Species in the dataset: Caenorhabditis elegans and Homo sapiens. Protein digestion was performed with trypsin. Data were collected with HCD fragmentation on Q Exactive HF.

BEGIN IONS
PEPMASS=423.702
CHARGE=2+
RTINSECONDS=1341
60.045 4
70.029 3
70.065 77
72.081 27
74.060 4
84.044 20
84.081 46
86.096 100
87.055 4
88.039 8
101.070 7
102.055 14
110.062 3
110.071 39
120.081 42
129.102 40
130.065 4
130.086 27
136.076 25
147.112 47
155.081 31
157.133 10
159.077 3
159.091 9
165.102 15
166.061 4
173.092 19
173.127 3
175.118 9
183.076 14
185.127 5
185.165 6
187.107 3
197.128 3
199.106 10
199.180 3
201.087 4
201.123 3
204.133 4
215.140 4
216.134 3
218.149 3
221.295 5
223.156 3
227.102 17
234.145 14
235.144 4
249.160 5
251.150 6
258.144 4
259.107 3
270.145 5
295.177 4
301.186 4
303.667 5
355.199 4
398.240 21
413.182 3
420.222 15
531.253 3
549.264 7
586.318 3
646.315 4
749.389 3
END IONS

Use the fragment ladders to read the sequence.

The precursor's neutral mass is 845.389 Da, given m/z 423.702 and charge 2+.

y series | from C-terminus | start H2O + H+ (19.018):
y1 147.112: +128.094 = K
y2 234.145: +87.033 = S
y3 420.222: +186.077 = W
y4 549.264: +129.042 = E
y5 646.315: +97.051 = P
The gap from the last y ion to the whole peptide (MH+) is 200.08, which corresponds to a gap that could be A + E

Reading, N- to C-terminus: (200.08 Da)PEWSK (unresolved stretches are given as masses).

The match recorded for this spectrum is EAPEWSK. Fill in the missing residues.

The gap of 200.08 is EA, calculated 200.080.
Its calculated mass is 845.392 Da, and the precursor gives 845.389.

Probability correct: 99%
Explained peaks:
147.11: y1
234.15: y2
420.22: y3
549.26: y4
646.32: y5
201.09: b2
129.10: y1-H2O
130.09: y1-NH3
216.13: y2-H2O
531.25: y4-H2O
183.08: b2-H2O
102.06: a1
173.09: a2
270.15: a3
413.18: internal PEW
60.05: Imm-S
70.07: Imm-P
84.04: Imm-E-H2O
84.08: Imm-K-NH3
159.09: Imm-W